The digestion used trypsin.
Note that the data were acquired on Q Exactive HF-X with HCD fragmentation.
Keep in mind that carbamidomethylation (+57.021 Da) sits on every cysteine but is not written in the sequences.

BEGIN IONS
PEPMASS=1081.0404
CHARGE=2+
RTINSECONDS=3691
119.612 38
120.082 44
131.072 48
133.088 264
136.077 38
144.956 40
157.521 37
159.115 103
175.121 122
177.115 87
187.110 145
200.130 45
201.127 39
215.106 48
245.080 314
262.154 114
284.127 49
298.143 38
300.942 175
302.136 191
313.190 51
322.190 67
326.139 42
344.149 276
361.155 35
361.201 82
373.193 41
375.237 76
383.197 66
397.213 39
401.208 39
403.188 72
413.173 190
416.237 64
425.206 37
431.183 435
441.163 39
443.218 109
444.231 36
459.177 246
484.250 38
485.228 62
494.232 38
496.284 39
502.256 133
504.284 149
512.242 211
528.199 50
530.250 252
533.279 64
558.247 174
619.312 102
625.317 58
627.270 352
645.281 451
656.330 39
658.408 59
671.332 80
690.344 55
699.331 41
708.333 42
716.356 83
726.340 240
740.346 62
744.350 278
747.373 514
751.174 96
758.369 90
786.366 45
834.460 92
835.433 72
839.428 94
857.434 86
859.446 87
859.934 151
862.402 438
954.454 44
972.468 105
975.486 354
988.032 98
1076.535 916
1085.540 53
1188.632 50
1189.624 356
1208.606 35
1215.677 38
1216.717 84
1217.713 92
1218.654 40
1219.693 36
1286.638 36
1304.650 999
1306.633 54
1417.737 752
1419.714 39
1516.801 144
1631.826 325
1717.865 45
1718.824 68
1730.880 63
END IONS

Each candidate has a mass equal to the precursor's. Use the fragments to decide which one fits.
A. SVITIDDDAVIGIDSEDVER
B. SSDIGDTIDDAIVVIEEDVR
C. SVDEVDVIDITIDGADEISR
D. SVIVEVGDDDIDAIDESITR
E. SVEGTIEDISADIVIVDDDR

The peptide is SVDEVDVIDITIDGADEISR (C). Matched b and y ions stand at 2 for A, 3 for B, 24 for C, 2 for D and 3 for E.

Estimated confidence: 0.99
Fragment matches: a2+ (159.115) | y1+ (175.121) | b2+ (187.110) | IS internal (201.127) | VD internal (215.106) | DE internal (245.080) | y2+ (262.154) | b3-H2O+ (284.127) | b3+ (302.136) | VDE-H2O internal (326.139) | VDE internal (344.149) | y3+ (375.237) | a4+ (403.188) | b4-H2O+ (413.173) | b4+ (431.183) | VDEV internal (443.218) | DEVD internal (459.177) | a5+ (502.256) | y4+ (504.284) | b5-H2O+ (512.242) | b5+ (530.250) | y5+ (619.312) | b6-H2O+ (627.270) | b6+ (645.281) | y6+ (690.344) | a7+ (716.356) | b7-H2O+ (726.340) | b7+ (744.350) | y7+ (747.373) | b8-H2O+ (839.428) | b8+ (857.434) | y8+ (862.402) | b9-H2O+ (954.454) | b9+ (972.468) | y9+ (975.486) | y10+ (1076.535) | b10+ (1085.540) | y11+ (1189.624) | y12-H2O+ (1286.638) | y12+ (1304.650) | y13+ (1417.737) | y14+ (1516.801) | y15+ (1631.826)